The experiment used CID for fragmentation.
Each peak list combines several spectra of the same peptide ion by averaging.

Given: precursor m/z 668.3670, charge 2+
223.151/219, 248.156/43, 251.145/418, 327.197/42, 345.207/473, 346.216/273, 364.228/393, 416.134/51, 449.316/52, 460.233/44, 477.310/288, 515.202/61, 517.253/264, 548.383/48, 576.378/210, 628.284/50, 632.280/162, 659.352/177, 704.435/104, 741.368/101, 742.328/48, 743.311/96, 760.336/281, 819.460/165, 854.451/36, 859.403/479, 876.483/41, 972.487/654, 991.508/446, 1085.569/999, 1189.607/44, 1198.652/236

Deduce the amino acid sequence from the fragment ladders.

Precursor record: m/z 668.3670 | charge 2+ | neutral mass 1334.719 Da.

y ladder (C-terminus first), start = water + proton (19.018):
y2 248.156: +229.138 = a mass that would fit K + T
y3 345.207: +97.051 = P
y4 460.233: +115.026 = D
y5 517.253: +57.020 = G
y6 632.280: +115.027 = D
y7 760.336: +128.056 = Q
y8 859.403: +99.067 = V
y9 972.487: +113.084 = L/I
y10 1085.569: +113.082 = L/I
y11 1198.652: +113.083 = L/I
Beyond the last y ion, up to the whole peptide (MH+): 137.07 = H

b series read N-terminus first; origin at a proton (1.007):
b2 251.145: +250.138 = a mass that would fit H + L/I
b3 364.228: +113.083 = L/I
b4 477.310: +113.082 = L/I
b5 576.378: +99.068 = V
b6 704.435: +128.057 = Q
b7 819.460: +115.025 = D
b8 876.483: +57.023 = G
b9 991.508: +115.025 = D
b11 1189.607: +198.099 = a mass that would fit P + T
Gap from the last b ion to MH+ - H2O: 128.11 = K

The complement of y 248.156 lies 101.03 from b 1189.607: T

HLIIVQDGDPTK is the matched peptide, and its calculated mass is 1334.719 Da. The masses do not tell L from I, so that choice is not read from the ladders.

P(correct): 0.99
Fragment ions:
223.151	a2
248.156	y2
251.145	b2
327.197	y3-H2O
345.207	y3
346.216	b3-H2O
364.228	b3
416.134	int(QDGD)
449.316	a4
460.233	y4
477.310	b4
517.253	y5
548.383	a5
576.378	b5
632.280	y6
659.352	precursor-H2O++
704.435	b6
742.328	y7-H2O
743.311	y7-NH3
760.336	y7
819.460	b7
859.403	y8
876.483	b8
972.487	y9
991.508	b9
1085.569	y10
1189.607	b11
1198.652	y11